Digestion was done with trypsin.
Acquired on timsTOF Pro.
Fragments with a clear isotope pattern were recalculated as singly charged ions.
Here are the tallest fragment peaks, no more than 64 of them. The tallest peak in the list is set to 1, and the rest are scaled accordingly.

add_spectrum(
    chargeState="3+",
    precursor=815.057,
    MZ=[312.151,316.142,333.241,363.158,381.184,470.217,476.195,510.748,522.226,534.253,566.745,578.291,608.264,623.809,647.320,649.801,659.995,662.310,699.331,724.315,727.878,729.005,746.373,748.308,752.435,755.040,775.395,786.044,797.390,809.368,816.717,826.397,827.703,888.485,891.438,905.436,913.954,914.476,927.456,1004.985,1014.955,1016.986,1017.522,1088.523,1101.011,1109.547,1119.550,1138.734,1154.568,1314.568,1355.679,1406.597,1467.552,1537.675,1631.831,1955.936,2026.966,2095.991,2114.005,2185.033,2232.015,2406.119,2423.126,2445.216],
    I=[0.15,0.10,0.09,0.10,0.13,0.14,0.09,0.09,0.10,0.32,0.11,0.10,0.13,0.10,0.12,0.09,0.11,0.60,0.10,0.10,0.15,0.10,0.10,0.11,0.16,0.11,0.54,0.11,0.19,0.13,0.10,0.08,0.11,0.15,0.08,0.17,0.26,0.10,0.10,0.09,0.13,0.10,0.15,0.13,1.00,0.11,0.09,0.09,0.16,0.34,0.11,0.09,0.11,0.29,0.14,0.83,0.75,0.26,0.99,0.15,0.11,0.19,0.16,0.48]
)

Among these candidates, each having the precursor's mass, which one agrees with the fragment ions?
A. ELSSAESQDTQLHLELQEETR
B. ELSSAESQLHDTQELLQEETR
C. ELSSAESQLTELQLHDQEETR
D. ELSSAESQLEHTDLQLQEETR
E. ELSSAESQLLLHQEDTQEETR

Candidate B, ELSSAESQLHDTQELLQEETR. b and y ions matched in the spectrum: 11 for A, 13 for B, 9 for C, 9 for D and 8 for E.

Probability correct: 0.99
Fragment assignments:
312.151  b3-H2O
470.217  b5-H2O
534.253  y4
623.809  y10^2+
649.801  b12^2+
662.310  y5
775.395  y6
797.390  y13-H2O^2+
888.485  y7
891.438  b16^2+
905.436  y15-NH3^2+
913.954  y15^2+
927.456  b9-H2O
1004.985  y17-H2O^2+
1017.522  y8
1101.011  y19^2+
1537.675  b14-H2O
1955.936  y16
2026.966  y17
2095.991  y18-H2O
2114.005  y18